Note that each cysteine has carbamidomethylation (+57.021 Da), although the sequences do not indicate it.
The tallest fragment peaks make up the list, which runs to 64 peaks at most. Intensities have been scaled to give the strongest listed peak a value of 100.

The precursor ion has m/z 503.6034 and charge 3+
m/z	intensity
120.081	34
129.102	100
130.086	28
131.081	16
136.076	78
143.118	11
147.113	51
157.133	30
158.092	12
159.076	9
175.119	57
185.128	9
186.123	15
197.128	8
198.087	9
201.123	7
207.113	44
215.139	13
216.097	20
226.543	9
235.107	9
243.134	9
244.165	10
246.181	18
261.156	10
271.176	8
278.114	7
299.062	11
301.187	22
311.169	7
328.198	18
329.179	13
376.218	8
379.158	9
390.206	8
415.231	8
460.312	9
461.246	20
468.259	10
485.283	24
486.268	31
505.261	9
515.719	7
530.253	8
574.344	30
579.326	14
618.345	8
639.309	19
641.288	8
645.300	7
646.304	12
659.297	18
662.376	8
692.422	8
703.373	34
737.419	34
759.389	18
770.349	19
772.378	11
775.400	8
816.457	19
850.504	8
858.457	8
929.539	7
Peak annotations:
147.113	y1 +K
246.181	y2 +V
460.312	y4 +TI
737.419	y6 +YN
850.504	y7 +I
186.123	b2 +GK
530.253	b5 +SQE
659.297	b6 +E
772.378	b7 +I
129.102	y1-H2O
130.086	y1-NH3
641.288	b6-H2O
311.169	internal NTI-H2O
329.179	internal NTI
379.158	internal YNT
136.076	imm Y
Interpretation: GKSQEEIYNTIVK 99%
PTMs: none; Molecular formula: C66H109N17O23; Error: +0.1 ppm; Intensity explained: 36%; Bonds covered: 7 of 12; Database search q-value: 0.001

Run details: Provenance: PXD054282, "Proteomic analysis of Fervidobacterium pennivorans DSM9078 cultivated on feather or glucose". The sample was taken from Fervidobacterium pennivorans DSM 9078. The proteins had been digested by trypsin. Instrument of acquisition: Orbitrap Exploris 480.